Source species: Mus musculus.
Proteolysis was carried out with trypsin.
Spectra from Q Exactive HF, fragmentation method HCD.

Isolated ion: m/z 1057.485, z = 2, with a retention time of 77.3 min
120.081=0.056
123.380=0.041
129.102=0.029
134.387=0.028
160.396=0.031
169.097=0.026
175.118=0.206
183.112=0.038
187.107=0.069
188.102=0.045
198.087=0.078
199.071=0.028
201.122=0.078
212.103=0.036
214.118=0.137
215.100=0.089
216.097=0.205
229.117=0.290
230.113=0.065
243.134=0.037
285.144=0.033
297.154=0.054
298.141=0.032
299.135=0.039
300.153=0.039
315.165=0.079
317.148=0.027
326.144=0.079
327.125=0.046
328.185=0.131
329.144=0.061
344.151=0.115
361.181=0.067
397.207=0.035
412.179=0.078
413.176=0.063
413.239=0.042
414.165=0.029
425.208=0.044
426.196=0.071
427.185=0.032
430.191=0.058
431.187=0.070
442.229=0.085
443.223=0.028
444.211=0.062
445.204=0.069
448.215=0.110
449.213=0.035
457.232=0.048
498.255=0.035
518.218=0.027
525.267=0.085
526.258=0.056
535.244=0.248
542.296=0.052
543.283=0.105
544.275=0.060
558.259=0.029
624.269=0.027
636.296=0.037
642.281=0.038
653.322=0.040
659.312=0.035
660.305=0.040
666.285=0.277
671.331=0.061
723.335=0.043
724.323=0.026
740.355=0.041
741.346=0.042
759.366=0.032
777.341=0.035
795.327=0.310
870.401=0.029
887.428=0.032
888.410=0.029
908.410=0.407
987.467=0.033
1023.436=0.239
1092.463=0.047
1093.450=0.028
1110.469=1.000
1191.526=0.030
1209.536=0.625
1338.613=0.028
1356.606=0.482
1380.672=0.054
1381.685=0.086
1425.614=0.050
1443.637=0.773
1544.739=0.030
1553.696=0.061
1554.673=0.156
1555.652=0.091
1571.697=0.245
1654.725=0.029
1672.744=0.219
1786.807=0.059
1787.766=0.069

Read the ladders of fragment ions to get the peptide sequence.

Given a precursor m/z of 1057.485 and a charge of 2+, the neutral mass equals 2112.955 Da.

The y series is read from the C-terminus and starts from water plus a proton (19.018):
y1 175.118: +156.100 = R
y(n) 361.181: +186.063 = a gap that could be W, or A + D, or E + G
y(n) 448.215: +87.034 = S
y(n) 535.244: +87.029 = S
y(n) 666.285: +131.041 = M
y(n) 795.327: +129.042 = E
y(n) 908.410: +113.083 = L/I
y(n) 1023.436: +115.026 = D
y(n) 1110.469: +87.033 = S
y(n) 1209.536: +99.067 = V
y(n) 1356.606: +147.070 = F
y(n) 1443.637: +87.031 = S
y(n) 1571.697: +128.060 = Q
y(n) 1672.744: +101.047 = T
Step from the final y ion to the whole peptide (MH+): 441.22 = an unassigned stretch

b-ion ladder, read starting at the N-terminus, from a single proton (1.007):
b2 229.117: +228.110 = a gap that could be D + L/I, or E + V, or M + P
b3 328.185: +99.068 = V
b4 442.229: +114.044 = N
b6 671.331: +229.102 = a gap that could be Q + T

Putting the steps together: <gap 228.110>VNTQSFVSDLEMSS<gap 186.063>R. This is not a full sequence. L stands for leucine or isoleucine, which have the same mass.

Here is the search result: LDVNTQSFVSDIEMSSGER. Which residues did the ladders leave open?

- LD: calculated 228.111, observed 228.110
- GE: calculated 186.064, observed 186.063
Its calculated mass is 2112.963 Da, and the precursor gives 2112.955.

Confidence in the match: confident
Ion assignments:
y1+: 175.118
y3+: 361.181
y4+: 448.215
y5+: 535.244
y6+: 666.285
y7+: 795.327
y8+: 908.410
y9+: 1023.436
y10+: 1110.469
y11+: 1209.536
y12+: 1356.606
y13+: 1443.637
y14+: 1571.697
y15+: 1672.744
b2+: 229.117
b3+: 328.185
b4+: 442.229
b6+: 671.331
y3-NH3+: 344.151
y4-NH3+: 431.187
y5-NH3+: 518.218
y10-H2O+: 1092.463
y10-NH3+: 1093.450
y11-H2O+: 1191.526
y13-H2O+: 1425.614
y14-H2O+: 1553.696
y14-NH3+: 1554.673
y14-H2O++: 777.341
y15-H2O+: 1654.725
b5-H2O+: 525.267
b6-H2O+: 653.322
b7-H2O+: 740.355
b8-H2O+: 887.428
b8-NH3+: 888.410
b9-NH3+: 987.467
a2+: 201.122
VS-H2O internal: 169.097
VS internal: 187.107
NT-CO internal: 188.102
NT-H2O internal: 198.087
TQ-H2O internal: 212.103
VN internal: 214.118
DV internal: 215.100
NT internal: 216.097
TQ internal: 230.113
IE internal: 243.134
VNT-H2O internal: 297.154
VNT internal: 315.165
DVN internal: 329.144
DVNT internal: 430.191
VNTQ internal: 443.223
immonium F: 120.081